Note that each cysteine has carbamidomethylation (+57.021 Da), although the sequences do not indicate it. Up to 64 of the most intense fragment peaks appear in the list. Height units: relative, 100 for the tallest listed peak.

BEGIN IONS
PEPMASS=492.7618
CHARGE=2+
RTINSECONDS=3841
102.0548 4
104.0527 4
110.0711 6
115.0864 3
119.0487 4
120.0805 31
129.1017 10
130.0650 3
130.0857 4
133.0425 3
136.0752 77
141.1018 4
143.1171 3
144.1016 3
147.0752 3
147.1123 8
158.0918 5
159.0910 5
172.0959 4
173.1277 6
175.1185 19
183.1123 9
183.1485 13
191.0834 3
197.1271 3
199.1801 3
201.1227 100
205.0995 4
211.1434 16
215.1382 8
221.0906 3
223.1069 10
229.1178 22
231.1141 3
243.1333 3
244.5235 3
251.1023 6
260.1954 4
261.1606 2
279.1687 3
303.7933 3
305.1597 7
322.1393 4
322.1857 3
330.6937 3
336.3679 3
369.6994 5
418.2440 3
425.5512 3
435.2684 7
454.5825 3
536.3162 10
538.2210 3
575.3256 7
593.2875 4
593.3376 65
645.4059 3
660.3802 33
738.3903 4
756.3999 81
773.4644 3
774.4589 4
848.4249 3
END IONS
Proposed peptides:
* DLYGTLFR - 99%
Modified residues: none | Molecular formula: C46H69N11O13 | Matched intensity: 68% | Bonds covered: 6 of 7 | Neutral mass: 983.509 Da | Residues whose order the peaks leave open: D1-L2
Matched peaks:
immonium F: 120.0805
immonium Y: 136.0752
y1-NH3: 158.0918
y1: 175.1185
internal-TL-H2O: 197.1271
a2: 201.1227
internal-TL: 215.1382
internal-YG: 221.0906
b2: 229.1178
internal-LF: 261.1606
y2-NH3: 305.1597
internal-YGT: 322.1393
y2: 322.1857
y6-H2O 2+: 369.6994
y3-NH3: 418.2440
y3: 435.2684
y4: 536.3162
y5-H2O: 575.3256
y5: 593.3376
y6-H2O: 738.3903
y6: 756.3999

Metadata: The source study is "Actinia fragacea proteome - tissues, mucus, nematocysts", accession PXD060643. The sample is from Actinia fragacea. Sample conditions: material: nematocysts; extract: SDT buffer protein extract, trypsin digest. Peptides were produced with trypsin as the protease. Which instrument? Q Exactive HF.